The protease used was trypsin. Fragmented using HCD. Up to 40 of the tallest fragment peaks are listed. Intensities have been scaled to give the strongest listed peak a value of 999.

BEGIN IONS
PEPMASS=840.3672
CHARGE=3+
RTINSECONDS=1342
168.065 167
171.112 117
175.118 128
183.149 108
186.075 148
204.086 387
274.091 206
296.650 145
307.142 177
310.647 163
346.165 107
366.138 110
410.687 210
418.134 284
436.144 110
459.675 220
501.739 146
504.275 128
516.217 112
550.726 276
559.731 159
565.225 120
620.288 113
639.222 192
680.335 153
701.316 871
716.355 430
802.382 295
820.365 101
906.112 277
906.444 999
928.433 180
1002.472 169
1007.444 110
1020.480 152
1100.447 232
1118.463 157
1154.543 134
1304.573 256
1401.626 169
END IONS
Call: REQS(+79.97)HAEISPPAESGQAVEEC(+57.02)K - 0.85; alternatively another sequence or form - 0.15
Molecular formula: C99H160N31O42PS; Measured neutral mass: 2518.080 Da
Ions assigned:
| m/z | ion |
|---|---|
| 701.316 | y13++ |
| 550.726 | b9-H2O++ |
| 1304.573 | y12+ |
| 1100.447 | b9-H2O+ |
| 459.675 | b7++ |
| 410.687 | b7-H3PO4++ |
| 307.142 | y2+ |
| 1401.626 | y13+ |
| 310.647 | b5-H3PO4++ |
| 559.731 | b9++ |
| 1118.463 | b9+ |
| 1020.480 | b9-H3PO4+ |
| 565.225 | y4+ |
| 171.112 | internal-AV |
| 620.288 | b5-H3PO4+ |
| 516.217 | b8++ |
| 1007.444 | y9+ |
| 346.165 | b6-H3PO4++ |
| 820.365 | b7-H3PO4+ |